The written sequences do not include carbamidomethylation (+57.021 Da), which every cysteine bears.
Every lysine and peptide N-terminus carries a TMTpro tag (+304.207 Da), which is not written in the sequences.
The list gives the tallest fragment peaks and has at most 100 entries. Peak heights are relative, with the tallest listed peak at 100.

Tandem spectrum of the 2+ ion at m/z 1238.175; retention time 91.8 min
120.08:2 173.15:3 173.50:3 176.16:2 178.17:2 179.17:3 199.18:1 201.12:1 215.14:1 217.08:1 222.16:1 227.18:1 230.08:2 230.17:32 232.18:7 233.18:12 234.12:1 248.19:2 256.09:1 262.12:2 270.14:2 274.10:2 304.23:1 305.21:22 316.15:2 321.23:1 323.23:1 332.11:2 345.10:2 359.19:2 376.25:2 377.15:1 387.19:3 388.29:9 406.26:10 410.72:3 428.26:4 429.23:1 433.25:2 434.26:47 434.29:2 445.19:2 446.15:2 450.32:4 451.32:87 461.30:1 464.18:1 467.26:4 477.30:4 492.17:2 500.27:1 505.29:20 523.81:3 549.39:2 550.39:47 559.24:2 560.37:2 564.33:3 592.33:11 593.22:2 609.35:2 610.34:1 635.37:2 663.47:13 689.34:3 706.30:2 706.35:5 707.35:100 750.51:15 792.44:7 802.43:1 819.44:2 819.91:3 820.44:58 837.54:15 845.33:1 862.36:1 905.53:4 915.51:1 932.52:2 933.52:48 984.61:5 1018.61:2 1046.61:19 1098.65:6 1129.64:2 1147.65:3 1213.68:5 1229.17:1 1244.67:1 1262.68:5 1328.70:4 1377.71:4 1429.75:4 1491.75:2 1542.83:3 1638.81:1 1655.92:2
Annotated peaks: y1 +K 451.32, y2 +V 550.39, y3 +I 663.47, y4 +S 750.51, y5 +S 837.54, y6 +F 984.61, y7 +N 1098.65, y8 +D 1213.68, y9 +D 1328.70, y10 +T 1429.75, y11 +L 1542.83, y12 +I 1655.92, b1 +E 434.26, b2 +A 505.29, b3 +S 592.33, b4 +D 707.35, b5 +I 820.44, b6 +I 933.52, b7 +L 1046.61, b8 +T 1147.65, b9 +D 1262.68, b10 +D 1377.71, b11 +N 1491.75, b12 +F 1638.81, y1-NH3 434.29, b4-H2O 689.34, b5-H2O 802.43, b6-H2O 915.51, b8-H2O 1129.64, b9-H2O 1244.67, a1 406.26, a2 477.30, a3 564.33, a5 792.44, a6 905.53, a7 1018.61, precursor-H2O++ 1229.17, int. II-CO 199.18, int. SI 201.12, int. LT 215.14, int. TD 217.08, int. II 227.18, int. DN 230.08, int. NF-CO 234.12, int. ASD-H2O 256.09, int. NF 262.12, int. ASD 274.10, int. SDI 316.15, int. TDD 332.11, int. DDN 345.10, int. DNF 377.15, int. ASDI 387.19, int. SDII 429.23, int. LTDD 445.19, int. TDDN 446.15, int. DNFS 464.18, int. DDNF 492.17, imm. F 120.08, whole tag 305.21
Candidate peptides: {"EASDIILTDDNFSSIVK": "very strong, 99%"}
PTMs: only the fixed ones
Elemental formula: C97[13C]14H181N21[15N]4O37
Monoisotopic mass: 2474.3401 Da
Share of listed intensity explained: 82%
Bond coverage: 16 of 16
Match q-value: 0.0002
Species: Rattus norvegicus
Order not fixed by the main ion series: none

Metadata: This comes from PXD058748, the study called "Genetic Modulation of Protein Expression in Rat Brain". Species sampled: Rattus norvegicus. Recorded for this sample: material: whole brain. The proteins had been digested by trypsin. Tandem mass spectra were obtained on Orbitrap Fusion by means of HCD fragmentation.